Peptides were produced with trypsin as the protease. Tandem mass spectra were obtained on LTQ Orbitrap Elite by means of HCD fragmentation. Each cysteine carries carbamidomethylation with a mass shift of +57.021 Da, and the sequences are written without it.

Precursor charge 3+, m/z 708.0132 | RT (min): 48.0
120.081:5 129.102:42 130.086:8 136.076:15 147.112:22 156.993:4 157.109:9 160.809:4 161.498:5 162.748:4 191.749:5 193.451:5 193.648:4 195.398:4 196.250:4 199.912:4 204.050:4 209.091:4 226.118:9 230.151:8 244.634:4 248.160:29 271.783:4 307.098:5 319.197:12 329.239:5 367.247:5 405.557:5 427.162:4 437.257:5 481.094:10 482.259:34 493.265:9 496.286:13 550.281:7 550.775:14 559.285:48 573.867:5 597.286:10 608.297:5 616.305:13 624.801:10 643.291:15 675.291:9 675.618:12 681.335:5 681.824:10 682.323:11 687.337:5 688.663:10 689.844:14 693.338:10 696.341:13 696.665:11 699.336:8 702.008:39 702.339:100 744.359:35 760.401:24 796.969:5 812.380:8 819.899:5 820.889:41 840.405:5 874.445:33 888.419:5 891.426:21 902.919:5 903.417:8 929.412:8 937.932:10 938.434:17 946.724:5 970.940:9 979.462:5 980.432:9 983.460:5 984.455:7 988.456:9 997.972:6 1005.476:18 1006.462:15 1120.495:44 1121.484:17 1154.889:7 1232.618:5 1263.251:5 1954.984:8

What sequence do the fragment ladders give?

The precursor's neutral mass is 2121.018 Da, given m/z 708.0132 and charge 3+.

y series, reading in from the C-terminus, initial value water plus a proton (19.018):
y1 147.112: +128.094 = K
y2 248.160: +101.048 = T
y3 319.197: +71.037 = A
y4 482.259: +163.062 = Y
y5 597.286: +115.027 = D
y6 744.359: +147.073 = F
y7 891.426: +147.067 = F
y8 1005.476: +114.050 = N
y9 1120.495: +115.019 = D
Interval from the last y ion to the full peptide (MH+): 1001.53 = an unassigned stretch

Stepping through the b ions from the N-terminus, beginning from a proton (1.007):
b? 367.247: +366.240 = an unassigned stretch
b? 496.286: +129.039 = E
b? 760.401: +264.115 = a gap that may be T + Y (this step gives no order)
b? 874.445: +114.044 = N

b 874.445 plus y 1120.495 differs from the neutral mass plus two protons by 128.09 = K

Result: <366.240>E<264.115>NKDNFFDYATK, incomplete where a mass is shown.

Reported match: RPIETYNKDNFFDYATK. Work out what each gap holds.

RPI weighs 366.238, for the gap of 366.240.
TY weighs 264.111, for the gap of 264.115.
Its calculated mass is 2121.017 Da, and the precursor gives 2121.018.

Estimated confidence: 0.99
Assigned peaks:
m/z 120.08: imm F
m/z 129.10: y(1)-18
m/z 130.09: y(1)-17
m/z 136.08: imm Y
m/z 147.11: y(1)
m/z 230.15: y(2)-18
m/z 248.16: y(2)
m/z 319.20: y(3)
m/z 367.25: b(3)
m/z 482.26: y(4)
m/z 493.27: b(8)-17(2+)
m/z 496.29: b(4)
m/z 550.28: b(9)-18(2+)
m/z 550.78: b(9)-17(2+)
m/z 559.29: b(9)(2+)
m/z 597.29: y(5)
m/z 616.31: b(10)(2+)
m/z 624.80: y(10)(2+)
m/z 681.34: b(11)-17(2+)
m/z 681.82: y(11)(2+)
m/z 682.32: y(11)(2+)+i
m/z 689.84: b(11)(2+)
m/z 702.01: p-18(3+)
m/z 702.34: p-17(3+)
m/z 744.36: y(6)
m/z 760.40: b(6)
m/z 812.38: b(13)-17(2+)
m/z 820.89: b(13)(2+)
m/z 874.45: b(7)
m/z 891.43: y(7)
m/z 929.41: b(15)-17(2+)
m/z 937.93: b(15)(2+)
m/z 938.43: b(15)(2+)+i
m/z 979.46: b(16)-18(2+)
m/z 983.46: y(16)(2+)
m/z 988.46: b(16)(2+)
m/z 1005.48: y(8)
m/z 1120.50: y(9)